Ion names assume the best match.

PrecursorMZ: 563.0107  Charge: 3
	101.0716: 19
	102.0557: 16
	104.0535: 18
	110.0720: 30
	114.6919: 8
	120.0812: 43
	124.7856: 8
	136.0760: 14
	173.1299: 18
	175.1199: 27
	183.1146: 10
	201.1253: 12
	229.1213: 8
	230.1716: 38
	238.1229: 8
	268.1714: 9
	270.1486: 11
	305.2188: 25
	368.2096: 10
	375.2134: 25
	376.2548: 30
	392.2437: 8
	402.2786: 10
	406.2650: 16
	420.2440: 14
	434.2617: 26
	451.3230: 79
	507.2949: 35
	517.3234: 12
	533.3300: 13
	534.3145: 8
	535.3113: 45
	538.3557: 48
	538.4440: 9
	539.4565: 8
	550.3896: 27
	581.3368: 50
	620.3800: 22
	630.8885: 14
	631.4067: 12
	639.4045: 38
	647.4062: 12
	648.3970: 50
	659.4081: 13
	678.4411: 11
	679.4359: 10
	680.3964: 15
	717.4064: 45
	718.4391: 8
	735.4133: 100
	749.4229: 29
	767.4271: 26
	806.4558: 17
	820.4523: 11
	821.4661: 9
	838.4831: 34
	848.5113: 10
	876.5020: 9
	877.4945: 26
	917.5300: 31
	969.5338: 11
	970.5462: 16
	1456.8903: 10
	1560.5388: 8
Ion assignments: 451.3230 [y1 +K[TMTpro]] | 538.3557 [y2 +S] | 639.4045 [y3 +T] | 406.2650 [b1 +[TMTpro]-T] | 535.3113 [b2 +E] | 648.3970 [b3 +I] | 848.5113 [b5 +SL] | 917.5300 [b6-18] | 102.0557 [immonium E] | 305.2188 [whole tag]
Matches:
  [TMTpro]-TEISLSLTSK[TMTpro] [almost certain, 99%]
Formula: C62[13C]14H133N13[15N]4O24
Intensity explained: 26%
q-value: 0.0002
Protein match: Ras GTPase-activating-like protein IQGAP2 (Iqgap2, Q3UQ44)
Position in protein: 1276-1285
Taxon: Mus musculus
Neutral mass: 1686.010 Da

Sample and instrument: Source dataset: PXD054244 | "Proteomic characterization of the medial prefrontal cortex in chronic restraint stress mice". Source species: Mus musculus. Conditions of this sample: material: medial prefrontal cortex. The enzyme used for digestion was trypsin. Instrument: Orbitrap Fusion Lumos.